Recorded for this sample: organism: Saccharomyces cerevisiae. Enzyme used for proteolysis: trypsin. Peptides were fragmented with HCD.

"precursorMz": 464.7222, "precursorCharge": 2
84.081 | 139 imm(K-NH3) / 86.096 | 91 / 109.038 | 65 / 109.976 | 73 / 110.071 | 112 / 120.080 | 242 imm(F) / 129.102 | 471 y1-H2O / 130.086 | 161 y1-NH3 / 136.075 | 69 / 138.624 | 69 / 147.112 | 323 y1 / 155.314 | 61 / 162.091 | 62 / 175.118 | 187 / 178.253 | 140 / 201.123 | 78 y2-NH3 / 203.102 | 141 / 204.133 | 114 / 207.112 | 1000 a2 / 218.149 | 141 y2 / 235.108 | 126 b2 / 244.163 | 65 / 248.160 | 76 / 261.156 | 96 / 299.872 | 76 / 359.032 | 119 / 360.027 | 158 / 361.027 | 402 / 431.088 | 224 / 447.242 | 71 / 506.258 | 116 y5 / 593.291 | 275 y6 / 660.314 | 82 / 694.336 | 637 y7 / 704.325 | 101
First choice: SFTSSSNAK
Assignment confidence: 99%
Modifications: none
Monoisotopic mass: 927.4298 Da
Error: +0.1 ppm
Share of listed intensity explained: 58%
Order not shown by the fragments: S1-F2, S5-N7